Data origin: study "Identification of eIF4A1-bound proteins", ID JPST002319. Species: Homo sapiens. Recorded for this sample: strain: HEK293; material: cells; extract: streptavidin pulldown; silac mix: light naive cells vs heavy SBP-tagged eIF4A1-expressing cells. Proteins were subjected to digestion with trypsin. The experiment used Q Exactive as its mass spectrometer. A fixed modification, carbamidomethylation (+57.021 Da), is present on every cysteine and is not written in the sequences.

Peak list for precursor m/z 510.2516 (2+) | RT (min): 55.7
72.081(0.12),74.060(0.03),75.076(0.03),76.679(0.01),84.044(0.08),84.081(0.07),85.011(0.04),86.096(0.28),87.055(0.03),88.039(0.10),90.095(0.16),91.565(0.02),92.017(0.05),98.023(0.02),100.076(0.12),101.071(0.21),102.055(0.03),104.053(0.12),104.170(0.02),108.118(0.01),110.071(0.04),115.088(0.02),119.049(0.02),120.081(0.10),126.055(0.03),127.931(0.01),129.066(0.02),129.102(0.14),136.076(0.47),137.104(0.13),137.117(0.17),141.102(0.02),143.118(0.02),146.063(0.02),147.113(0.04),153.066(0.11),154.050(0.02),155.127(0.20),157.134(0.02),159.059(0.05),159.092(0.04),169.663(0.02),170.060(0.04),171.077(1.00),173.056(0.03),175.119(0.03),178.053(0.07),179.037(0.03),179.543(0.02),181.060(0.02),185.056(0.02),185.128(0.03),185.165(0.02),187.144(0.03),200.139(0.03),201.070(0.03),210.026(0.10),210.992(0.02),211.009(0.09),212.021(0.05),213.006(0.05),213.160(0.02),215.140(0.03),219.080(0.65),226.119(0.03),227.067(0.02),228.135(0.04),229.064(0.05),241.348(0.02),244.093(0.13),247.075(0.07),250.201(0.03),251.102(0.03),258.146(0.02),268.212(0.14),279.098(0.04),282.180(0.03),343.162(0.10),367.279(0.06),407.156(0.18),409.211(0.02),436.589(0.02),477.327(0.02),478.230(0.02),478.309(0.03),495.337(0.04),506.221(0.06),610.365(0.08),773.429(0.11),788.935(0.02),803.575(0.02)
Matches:
#1 DMYDQVLK[+8.0142], probability 95%
Molecular formula: C38[13C]6H70N8[15N]2O15S
Monoisotopic mass: 1018.4885 Da
Precursor mass error: +0.2 ppm
Observed mass: 1018.489 Da
Residues the ladder does not order: D1-M2
Identified fragments: y1 155.127, y2 268.212, y3 367.279, y4 495.337, y5 610.365, y6 773.429, b2 247.075, y1-H2O 137.117, y2-H2O 250.201, y4-H2O 477.327, y4-NH3 478.309, b2-H2O 229.064, a1 88.039, a2 219.080, int(DQV) 343.162, int(YDQ) 407.156, immonium V 72.081, immonium Q-NH3 84.044, immonium L/I 86.096, immonium Q 101.071, immonium M 104.053, immonium Y 136.076